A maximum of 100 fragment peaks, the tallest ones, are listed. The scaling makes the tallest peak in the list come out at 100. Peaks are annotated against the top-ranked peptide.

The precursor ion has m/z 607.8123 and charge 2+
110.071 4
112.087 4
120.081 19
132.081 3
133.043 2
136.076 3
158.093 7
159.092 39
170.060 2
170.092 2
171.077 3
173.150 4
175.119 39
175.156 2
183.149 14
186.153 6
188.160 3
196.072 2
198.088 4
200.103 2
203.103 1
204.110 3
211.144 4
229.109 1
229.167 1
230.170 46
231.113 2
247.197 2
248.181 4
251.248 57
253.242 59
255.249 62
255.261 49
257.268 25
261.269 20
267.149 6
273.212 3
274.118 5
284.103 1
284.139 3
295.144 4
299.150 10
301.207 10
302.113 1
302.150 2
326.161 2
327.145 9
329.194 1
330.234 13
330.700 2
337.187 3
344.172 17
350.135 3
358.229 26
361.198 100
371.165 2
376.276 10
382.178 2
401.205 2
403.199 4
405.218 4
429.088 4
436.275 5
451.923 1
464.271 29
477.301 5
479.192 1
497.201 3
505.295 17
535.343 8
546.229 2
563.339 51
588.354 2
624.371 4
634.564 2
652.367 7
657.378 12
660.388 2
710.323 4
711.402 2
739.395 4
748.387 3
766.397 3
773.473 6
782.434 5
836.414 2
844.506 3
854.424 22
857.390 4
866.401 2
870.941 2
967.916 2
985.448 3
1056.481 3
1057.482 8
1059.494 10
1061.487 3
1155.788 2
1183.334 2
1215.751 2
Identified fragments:
175.119: y1
361.198: y2
710.323: y5
857.390: y6
358.229: b1
505.295: b2
652.367: b3
739.395: b4
854.424: b5
158.093: y1-NH3
344.172: y2-NH3
546.229: y4-NH3
836.414: b5-H2O
330.234: a1
477.301: a2
624.371: a3
711.402: a4
350.135: int(FSD)
382.178: int(FFS)
497.201: int(FFSD)
112.087: immonium R-NH3
120.081: immonium F
159.092: immonium W
230.170: whole tag
Candidate peptides:
- (+229.16)-QFFSDWR	confident
Molecular formula: C55[13C]4H80N13[15N]O14; Monoisotopic mass: 1213.6083 Da; Error: +1.4 ppm; Intensity explained: 39%; Bond coverage: 6 of 6; Taxon: Cyprinodon variegatus
Probable second peptide in the scan: (+229.16)-AYVPIAPIC(+57.02)TEK(+229.16)/3 at m/z 607.35, with y1 376.276, b2 464.271, b3 563.339, b4 660.388, y4 766.397, b5 773.473

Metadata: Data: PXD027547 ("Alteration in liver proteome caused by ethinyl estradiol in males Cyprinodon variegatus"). In terms of species, the sample is from Cyprinodon variegatus. The study asks how the synthetic estrogen ethinyl estradiol changes the liver proteome of adult male sheepshead minnow. Fish were exposed to 100 ng/L ethinyl estradiol or a DMSO solvent control for 7 days. Five pools per treatment, each of three fish, were labelled in one TMT10-plex set and split into 8 fractions. Sample details: run type: fraction series; material: liver; sex: male; TMT mix: 5 ethinyl estradiol 100 ng/L pools and 5 solvent control (DMSO) pools; time: 7 days exposure. The digest was prepared with trypsin. Which instrument? LTQ Orbitrap Elite.